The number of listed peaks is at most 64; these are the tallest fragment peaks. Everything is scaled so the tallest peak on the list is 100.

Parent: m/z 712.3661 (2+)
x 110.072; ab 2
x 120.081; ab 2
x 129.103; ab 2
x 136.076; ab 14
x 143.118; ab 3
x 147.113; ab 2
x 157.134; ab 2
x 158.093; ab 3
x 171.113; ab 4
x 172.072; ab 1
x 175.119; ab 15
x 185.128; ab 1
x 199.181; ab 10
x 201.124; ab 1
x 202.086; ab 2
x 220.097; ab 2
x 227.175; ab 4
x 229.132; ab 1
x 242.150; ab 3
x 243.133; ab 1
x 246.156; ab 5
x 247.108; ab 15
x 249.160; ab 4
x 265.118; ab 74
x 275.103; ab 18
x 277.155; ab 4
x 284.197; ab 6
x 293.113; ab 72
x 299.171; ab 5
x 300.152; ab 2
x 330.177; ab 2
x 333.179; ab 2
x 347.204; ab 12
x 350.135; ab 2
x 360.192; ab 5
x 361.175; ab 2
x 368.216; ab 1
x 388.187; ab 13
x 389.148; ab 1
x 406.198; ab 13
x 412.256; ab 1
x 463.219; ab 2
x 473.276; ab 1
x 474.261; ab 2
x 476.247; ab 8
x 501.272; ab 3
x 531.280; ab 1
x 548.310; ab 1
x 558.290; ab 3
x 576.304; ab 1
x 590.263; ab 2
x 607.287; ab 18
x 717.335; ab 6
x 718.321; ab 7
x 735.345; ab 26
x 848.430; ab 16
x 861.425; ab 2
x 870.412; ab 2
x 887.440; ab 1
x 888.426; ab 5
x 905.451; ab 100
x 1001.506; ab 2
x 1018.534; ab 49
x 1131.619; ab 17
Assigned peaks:
136.076	Imm-Y
143.118	int LG-CO
158.093	y1-NH3
171.113	int LG
175.119	y1
199.181	int LL-CO
227.175	int LL
229.132	y2-NH3
242.150	int LQ
246.156	y2
249.160	int YL-CO
265.118	a2
275.103	b2-H2O
277.155	int YL
284.197	int LLG
293.113	b2
299.171	int GLQ
330.177	y3-NH3
347.204	y3
388.187	b3-H2O
389.148	int QME
406.198	b3
412.256	int LGLQ
476.247	y4
501.272	b4-H2O
548.310	a5
558.290	b5-H2O
576.304	b5
590.263	y5-NH3
607.287	y5
717.335	y6-H2O
718.321	y6-NH3
735.345	y6
848.430	y7
887.440	y8-H2O
888.426	y8-NH3
905.451	y8
1001.506	y9-NH3
1018.534	y9
1131.619	y10
Matches:
1. EYLLGLQMETAR, 99%
Modifications: none
Precursor error: -0.0 ppm
Cleavages seen: 10 of 11
Measured neutral mass: 1422.718 Da

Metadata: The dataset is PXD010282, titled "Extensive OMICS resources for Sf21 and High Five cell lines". Species in the dataset: Spodoptera frugiperda and Trichoplusia ni. Recorded for this sample: strain: Sf21; material: cells; extract: tryptic peptides, high pH reversed-phase prefractionated; method: MaxQuant Andromeda peak list, HCD FTMS. Digestion protease: trypsin. Fragments with a clear isotope pattern were recalculated as singly charged ions.